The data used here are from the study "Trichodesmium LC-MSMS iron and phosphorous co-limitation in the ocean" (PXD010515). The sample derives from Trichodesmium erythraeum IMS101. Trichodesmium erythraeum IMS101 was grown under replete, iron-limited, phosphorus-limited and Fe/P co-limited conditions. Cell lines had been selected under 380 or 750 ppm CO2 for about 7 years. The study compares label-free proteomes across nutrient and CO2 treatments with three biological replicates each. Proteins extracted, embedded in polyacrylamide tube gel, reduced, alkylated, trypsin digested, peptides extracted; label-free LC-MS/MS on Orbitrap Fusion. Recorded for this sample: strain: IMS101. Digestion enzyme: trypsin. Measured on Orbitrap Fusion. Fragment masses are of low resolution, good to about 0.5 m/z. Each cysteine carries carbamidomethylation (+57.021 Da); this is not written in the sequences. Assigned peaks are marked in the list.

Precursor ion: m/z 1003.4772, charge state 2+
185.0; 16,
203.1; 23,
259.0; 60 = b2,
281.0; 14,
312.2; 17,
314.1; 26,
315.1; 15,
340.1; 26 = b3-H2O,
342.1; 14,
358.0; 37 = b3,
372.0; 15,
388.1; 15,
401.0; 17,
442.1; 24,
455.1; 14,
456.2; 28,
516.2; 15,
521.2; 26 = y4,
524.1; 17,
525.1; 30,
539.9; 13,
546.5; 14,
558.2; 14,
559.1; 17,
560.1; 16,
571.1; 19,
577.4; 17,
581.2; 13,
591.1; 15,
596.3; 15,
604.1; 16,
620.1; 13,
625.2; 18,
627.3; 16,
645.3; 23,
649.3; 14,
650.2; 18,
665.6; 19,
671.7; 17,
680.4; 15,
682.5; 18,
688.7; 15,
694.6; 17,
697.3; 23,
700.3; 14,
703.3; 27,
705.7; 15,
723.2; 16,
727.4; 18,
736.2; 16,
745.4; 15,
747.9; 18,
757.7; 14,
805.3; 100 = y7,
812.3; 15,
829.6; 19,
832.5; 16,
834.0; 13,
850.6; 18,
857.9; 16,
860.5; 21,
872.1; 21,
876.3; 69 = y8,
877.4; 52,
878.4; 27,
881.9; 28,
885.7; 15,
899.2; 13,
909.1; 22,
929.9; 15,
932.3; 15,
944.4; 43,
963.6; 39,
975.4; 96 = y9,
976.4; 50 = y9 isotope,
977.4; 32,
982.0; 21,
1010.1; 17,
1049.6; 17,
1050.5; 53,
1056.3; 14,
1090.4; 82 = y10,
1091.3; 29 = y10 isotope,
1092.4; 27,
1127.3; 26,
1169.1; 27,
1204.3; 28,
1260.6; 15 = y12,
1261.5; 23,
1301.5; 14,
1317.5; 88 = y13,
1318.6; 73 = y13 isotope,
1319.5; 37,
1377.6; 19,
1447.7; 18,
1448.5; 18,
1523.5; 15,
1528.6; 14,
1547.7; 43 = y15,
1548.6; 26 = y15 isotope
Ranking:
* EEVTTEGGLDVAGNLSQMR - 99%
PTMs: none
Calculated monoisotopic mass: 2004.9422 Da
Matched intensity: 33%
Cleavages seen: 10 of 18
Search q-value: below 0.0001
Protein match: Pyridoxine 5'-phosphate synthase (pdxJ, Q10X41)
Location: 97-115
Residues the ladder does not order: T5-E6, G8-L9, G13-L15, S16-R19